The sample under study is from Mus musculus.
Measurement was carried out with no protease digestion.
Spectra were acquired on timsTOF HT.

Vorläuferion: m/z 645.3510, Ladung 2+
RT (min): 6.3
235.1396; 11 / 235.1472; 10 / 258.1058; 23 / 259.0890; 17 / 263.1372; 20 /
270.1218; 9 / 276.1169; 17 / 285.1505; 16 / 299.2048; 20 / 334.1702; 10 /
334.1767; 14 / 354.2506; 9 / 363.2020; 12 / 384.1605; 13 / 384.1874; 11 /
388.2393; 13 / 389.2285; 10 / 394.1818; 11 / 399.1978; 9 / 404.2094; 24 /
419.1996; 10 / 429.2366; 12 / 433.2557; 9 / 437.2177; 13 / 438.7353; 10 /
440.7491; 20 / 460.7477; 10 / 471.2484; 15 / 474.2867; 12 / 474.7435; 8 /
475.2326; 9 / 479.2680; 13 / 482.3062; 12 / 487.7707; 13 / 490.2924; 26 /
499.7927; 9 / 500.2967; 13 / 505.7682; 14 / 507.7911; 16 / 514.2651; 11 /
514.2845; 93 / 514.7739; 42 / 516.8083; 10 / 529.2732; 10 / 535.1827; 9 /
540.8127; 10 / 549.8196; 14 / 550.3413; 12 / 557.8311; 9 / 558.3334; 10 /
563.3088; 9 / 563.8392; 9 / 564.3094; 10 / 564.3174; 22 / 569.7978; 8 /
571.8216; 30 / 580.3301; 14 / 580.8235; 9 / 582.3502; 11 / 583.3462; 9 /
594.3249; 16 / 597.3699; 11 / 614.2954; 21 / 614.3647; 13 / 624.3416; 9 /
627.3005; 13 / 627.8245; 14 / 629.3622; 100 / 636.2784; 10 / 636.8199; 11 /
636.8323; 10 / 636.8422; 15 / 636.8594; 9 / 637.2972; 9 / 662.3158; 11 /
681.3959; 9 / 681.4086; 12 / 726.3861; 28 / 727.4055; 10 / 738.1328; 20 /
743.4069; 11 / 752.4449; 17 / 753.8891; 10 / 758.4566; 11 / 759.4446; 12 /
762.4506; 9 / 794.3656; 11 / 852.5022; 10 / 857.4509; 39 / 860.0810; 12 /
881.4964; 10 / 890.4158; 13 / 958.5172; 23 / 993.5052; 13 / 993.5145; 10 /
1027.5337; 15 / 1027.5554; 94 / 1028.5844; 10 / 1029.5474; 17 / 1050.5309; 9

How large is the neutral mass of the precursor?
First m/z − 1.00728, then × 2: 1288.687 Da.

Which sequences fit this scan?
YVAVNNPKKQE
Match confidence: 99%

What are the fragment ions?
{"276.1169": "y2", "404.2094": "y3", "629.3622": "y5", "743.4069": "y6", "857.4509": "y7", "1027.5554": "y9", "514.2845": "y9++", "263.1372": "b2", "334.1767": "b3", "507.7911": "b9++", "571.8216": "b10++", "258.1058": "y2-H2O", "259.0890": "y2-NH3", "726.3861": "y6-NH3", "363.2020": "y6-H2O++", "505.7682": "y9-NH3++", "529.2732": "b5-H2O", "563.3088": "b10-NH3++", "235.1472": "a2", "636.8323": "parent-NH3++", "354.2506": "PKK internal", "399.1978": "AVNN internal", "482.3062": "PKKQ internal"}

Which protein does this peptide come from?
Dolichyl-diphosphooligosaccharide--protein glycosyltransferase subunit 4 (Ost4, Q99LX8), residues 27 to 37.

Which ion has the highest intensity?
Ion y5 is the peak at m/z 629.3622: the last 5 residues (PKKQE), charge 1+.

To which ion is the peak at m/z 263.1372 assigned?
That peak, m/z 263.1372, is b2: the first 2 residues (YV), charge 1+.

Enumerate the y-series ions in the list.
y2, y3, y5, y6, y7 and y9.